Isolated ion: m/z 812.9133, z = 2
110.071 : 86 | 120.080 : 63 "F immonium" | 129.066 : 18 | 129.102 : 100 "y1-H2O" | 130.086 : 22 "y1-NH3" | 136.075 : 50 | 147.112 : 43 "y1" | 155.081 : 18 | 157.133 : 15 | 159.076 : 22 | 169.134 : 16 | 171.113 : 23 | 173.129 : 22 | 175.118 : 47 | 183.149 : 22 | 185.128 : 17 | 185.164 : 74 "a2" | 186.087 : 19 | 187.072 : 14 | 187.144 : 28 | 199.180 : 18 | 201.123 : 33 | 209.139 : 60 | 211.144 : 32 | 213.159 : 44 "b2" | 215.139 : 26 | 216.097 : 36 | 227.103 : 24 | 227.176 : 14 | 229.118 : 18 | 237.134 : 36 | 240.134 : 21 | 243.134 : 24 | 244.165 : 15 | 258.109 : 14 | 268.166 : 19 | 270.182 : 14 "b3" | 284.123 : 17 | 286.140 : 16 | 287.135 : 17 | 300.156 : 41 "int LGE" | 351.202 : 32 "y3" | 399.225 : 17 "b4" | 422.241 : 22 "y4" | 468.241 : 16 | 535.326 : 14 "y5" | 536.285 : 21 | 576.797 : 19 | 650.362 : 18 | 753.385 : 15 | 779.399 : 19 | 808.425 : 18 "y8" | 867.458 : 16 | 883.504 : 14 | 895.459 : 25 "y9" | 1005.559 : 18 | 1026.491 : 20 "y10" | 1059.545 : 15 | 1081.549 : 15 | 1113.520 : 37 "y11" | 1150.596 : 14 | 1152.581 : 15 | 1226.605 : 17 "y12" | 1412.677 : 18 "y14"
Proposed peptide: VLGELSMSSGELAFGK
Posterior probability: 0.99
Alternative assignments: nothing close
PTMs: none | Calculated monoisotopic mass: 1623.8178 Da | Error: -3.5 ppm | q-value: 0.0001 | Protein match: Unconventional myosin-Ia (MYO1A, Q9UBC5) | Residues: 660-675 | Organism: Homo sapiens | Order not fixed by the main ion series: V1-L2, S9-E11, F14-G15

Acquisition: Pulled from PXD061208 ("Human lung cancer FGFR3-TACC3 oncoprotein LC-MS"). Species sampled: Homo sapiens. Proteins were cut into peptides with trypsin. Mass spectrometer Orbitrap Exploris 480, fragmentation HCD.